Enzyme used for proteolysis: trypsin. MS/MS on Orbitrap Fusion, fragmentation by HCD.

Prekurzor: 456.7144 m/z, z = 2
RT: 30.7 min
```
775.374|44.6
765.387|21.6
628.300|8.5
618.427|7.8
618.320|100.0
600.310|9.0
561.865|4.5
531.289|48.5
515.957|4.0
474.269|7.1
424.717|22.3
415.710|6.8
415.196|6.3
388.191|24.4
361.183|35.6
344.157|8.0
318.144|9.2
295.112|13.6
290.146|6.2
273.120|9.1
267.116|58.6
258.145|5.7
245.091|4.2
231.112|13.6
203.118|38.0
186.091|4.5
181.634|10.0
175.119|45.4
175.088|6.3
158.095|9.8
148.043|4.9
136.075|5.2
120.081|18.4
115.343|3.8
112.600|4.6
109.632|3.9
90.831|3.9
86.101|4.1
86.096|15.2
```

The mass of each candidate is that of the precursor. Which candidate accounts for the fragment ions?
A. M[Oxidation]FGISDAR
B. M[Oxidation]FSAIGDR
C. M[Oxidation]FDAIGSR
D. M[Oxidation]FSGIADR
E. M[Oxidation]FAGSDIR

M[Oxidation]FSGIADR, option D.

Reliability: 0.99
Assigned peaks: 86.10 = imm(L/I) | 120.08 = imm(F) | 158.10 = y1-NH3 | 175.12 = y1 | 231.11 = b2-CH4SO | 258.15 = int(SGI) | 267.12 = a2 | 273.12 = y2-NH3 | 290.15 = y2 | 295.11 = b2 | 318.14 = b3-CH4SO | 344.16 = y3-NH3 | 361.18 = y3 | 424.72 = precursor-CH4SO²⁺ | 474.27 = y4 | 531.29 = y5 | 600.31 = y6-H2O | 618.32 = y6 | 765.39 = y7